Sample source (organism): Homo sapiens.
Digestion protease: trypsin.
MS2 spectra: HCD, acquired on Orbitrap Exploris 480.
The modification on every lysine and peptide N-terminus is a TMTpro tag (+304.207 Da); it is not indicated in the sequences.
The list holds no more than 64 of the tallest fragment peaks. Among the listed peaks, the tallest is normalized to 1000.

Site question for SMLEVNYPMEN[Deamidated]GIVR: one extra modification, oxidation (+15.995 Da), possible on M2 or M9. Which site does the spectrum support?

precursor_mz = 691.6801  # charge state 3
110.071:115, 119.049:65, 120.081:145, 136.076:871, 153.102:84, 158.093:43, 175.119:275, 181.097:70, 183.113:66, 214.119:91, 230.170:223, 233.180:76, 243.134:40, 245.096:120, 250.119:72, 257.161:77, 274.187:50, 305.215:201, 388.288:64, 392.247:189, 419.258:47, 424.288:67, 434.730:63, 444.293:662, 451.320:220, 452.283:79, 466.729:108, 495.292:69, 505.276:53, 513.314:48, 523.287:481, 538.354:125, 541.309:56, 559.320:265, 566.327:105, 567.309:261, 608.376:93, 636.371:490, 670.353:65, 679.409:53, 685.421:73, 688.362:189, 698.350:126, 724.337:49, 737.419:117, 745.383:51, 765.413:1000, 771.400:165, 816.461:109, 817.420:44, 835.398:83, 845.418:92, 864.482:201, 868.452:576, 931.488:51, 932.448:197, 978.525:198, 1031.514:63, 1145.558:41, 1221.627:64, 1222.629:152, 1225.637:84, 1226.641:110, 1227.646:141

The location is M9: SMLEVNYPM[Oxidation]EN[Deamidated]GIVR. The signal assigned to b(2) at 523.287, b(3) at 636.371 and b(4) at 765.413 is compatible with M9 and not with M2.

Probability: 99%
What each peak is:
immonium Y	136.076
y(1)-NH3	158.093
y(1)	175.119
int(VN)	214.119
int(LE)	243.134
int(PM[Oxidation])	245.096
y(2)-NH3	257.161
y(2)	274.187
whole tag	305.215
b(1)	392.247
y(8)-CH4SO(2+)	434.730
y(4)	444.293
y(8)(2+)	466.729
a(2)	495.292
b(2)-H2O	505.276
b(2)	523.287
y(5)	559.320
a(3)	608.376
b(3)	636.371
y(6)-H2O	670.353
y(6)	688.362
a(4)	737.419
b(4)	765.413
y(7)-CH4SO	771.400
y(7)	835.398
b(5)	864.482
y(8)-CH4SO	868.452
y(8)	932.448
b(6)	978.525
y(9)-CH4SO	1031.514
y(10)-CH4SO	1145.558